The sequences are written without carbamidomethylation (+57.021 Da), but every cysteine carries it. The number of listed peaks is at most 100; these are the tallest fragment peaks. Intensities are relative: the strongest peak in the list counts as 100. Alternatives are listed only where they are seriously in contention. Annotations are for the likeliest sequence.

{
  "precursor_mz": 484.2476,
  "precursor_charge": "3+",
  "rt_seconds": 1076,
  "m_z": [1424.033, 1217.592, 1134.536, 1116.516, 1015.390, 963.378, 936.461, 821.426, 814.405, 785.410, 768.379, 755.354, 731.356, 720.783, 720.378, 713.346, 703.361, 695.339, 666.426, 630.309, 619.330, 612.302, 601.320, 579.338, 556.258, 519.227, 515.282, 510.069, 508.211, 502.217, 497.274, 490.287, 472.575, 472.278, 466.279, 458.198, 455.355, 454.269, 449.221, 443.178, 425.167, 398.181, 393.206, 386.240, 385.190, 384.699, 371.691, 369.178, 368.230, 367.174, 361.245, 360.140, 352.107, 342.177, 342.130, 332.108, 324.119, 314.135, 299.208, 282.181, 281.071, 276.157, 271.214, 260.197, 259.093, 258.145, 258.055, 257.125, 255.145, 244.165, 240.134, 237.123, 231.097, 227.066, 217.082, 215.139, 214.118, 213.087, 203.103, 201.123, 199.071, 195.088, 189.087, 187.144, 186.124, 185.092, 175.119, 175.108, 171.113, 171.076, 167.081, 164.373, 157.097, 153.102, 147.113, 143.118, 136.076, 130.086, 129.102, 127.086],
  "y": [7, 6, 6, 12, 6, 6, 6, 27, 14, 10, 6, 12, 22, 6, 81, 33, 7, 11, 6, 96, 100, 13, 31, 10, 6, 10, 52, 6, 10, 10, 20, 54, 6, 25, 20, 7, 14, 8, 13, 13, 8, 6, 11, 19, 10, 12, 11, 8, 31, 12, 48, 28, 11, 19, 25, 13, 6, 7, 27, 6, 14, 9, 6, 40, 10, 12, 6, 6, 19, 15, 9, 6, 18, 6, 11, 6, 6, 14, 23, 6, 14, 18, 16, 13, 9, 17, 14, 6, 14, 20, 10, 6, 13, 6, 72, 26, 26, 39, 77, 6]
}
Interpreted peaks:
147.113,y1+
260.197,y2+
361.245,y3+
490.287,y4+
619.330,y5+
720.378,y6+
821.426,y7+
936.461,y8+
186.124,b2+
299.208,b3+
386.240,b4+
515.282,b5+
258.145,b5++
630.309,b6+
731.356,b7+
129.102,y1-H2O+
130.086,y1-NH3+
472.278,y4-H2O+
601.320,y5-H2O+
282.181,b3-NH3+
368.230,b4-H2O+
497.274,b5-H2O+
612.302,b6-H2O+
713.346,b7-H2O+
271.214,a3+
703.361,a7+
143.118,int. GL-CO
171.113,int. GL
175.108,int. TT-CO
185.092,int. TT-H2O
187.144,int. TL-CO
189.087,int. SE-CO
199.071,int. SE-H2O
201.123,int. LS
203.103,int. TT
213.087,int. TE-H2O
215.139,int. TL
217.082,int. SE
231.097,int. TE
259.093,int. EE
332.108,int. SED
342.130,int. TEE-H2O
360.140,int. TEE
Potential peptides:
1. KGLSEDTTEETLK (99%)
Modifications: none
Error: +0.8 ppm
Matched intensity: 68%
Backbone bonds with an ion: 11 of 12
Species: Homo sapiens
Order taken from the database: K1-G2

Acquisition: This one is from Homo sapiens. Conditions of this sample: clinical group: histologically normal; time: adult; material: monocytes; extract: basic reversed-phase peptide fractionation; method: basic reversed-phase fractionation, LTQ Orbitrap Elite; fraction: 07. The fragments were produced by HCD.